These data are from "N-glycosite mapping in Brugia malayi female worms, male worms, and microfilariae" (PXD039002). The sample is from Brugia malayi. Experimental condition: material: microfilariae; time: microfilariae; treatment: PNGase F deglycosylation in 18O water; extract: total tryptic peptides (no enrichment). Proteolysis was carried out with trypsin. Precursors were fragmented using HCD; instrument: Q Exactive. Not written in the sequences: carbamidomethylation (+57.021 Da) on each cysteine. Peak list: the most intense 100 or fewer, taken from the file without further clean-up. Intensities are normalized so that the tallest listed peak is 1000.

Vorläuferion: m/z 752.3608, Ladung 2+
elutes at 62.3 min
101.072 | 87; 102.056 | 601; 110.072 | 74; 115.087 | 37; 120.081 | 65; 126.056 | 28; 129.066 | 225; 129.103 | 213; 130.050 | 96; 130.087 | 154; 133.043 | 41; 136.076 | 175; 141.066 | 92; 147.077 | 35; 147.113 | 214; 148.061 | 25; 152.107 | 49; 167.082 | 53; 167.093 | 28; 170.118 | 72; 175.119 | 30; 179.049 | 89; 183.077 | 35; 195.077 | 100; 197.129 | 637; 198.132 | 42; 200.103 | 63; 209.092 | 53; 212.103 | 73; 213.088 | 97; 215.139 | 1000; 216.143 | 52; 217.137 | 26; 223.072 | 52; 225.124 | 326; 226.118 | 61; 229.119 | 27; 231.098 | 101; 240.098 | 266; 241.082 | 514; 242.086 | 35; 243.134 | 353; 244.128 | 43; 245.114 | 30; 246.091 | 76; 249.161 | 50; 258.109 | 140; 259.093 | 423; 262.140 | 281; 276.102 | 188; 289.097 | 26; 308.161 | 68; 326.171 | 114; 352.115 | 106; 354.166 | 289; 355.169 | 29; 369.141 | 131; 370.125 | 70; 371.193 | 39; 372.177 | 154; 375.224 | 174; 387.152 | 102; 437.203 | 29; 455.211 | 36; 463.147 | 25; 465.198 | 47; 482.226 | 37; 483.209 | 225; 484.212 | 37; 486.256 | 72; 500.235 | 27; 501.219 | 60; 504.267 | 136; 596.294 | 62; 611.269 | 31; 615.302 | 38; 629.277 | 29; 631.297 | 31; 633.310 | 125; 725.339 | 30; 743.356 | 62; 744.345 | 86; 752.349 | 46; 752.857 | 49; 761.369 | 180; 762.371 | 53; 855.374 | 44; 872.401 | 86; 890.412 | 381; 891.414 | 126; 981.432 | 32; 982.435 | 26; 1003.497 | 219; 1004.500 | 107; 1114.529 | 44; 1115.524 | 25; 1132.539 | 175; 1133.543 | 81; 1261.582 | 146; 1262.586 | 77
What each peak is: 147.113: y1 +K, 262.140: y2 +D, 375.224: y3 +L, 504.267: y4 +E, 633.310: y5 +E, 761.369: y6 +Q, 890.412: y7 +E, 1003.497: y8 +L, 1132.539: y9 +E, 1261.582: y10 +E, 631.297: y10^2, 243.134: b2 +EL, 372.177: b3 +E, 501.219: b4 +E, 129.103: y1-H2O, 130.087: y1-NH3, 244.128: y2-H2O, 245.114: y2-NH3, 486.256: y4-H2O, 615.302: y5-H2O, 744.345: y6-NH3, 872.401: y7-H2O, 1114.529: y9-H2O, 225.124: b2-H2O, 354.166: b3-H2O, 483.209: b4-H2O, 596.294: b5-H2O, 725.339: b6-H2O, 102.056: a1, 215.139: a2, 229.119: LD internal, 231.098: EE-CO internal, 240.098: EQ-H2O internal, 241.082: EE-H2O internal, 258.109: EQ internal, 259.093: EE internal, 369.141: EQE-H2O internal, 371.193: LEQ internal, 387.152: EQE internal, 500.235: ELEQ internal, 101.072: imm(Q), 216.143: a2+i, 242.086: EE-H2O internal+i, 355.169: b3-H2O+i, 484.212: b4-H2O+i, 762.371: y6+i, 891.414: y7+i, 1004.500: y8+i, 1115.524: y9-H2O+i, 1133.543: y9+i, 1262.586: y10+i
Candidate: ELEELEQEELDK - 90%
PTMs: none; Theoretical neutral mass: 1502.6988 Da; Precursor error: +5.5 ppm; Share of listed intensity explained: 70%; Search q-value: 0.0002; Protein: Bm2970 (bma-vps-32.1, A0A0K0J890); Residues: 166-177; Taxon: Brugia malayi; Measured neutral mass: 1502.707 Da; Order not shown by the fragments: E1-L2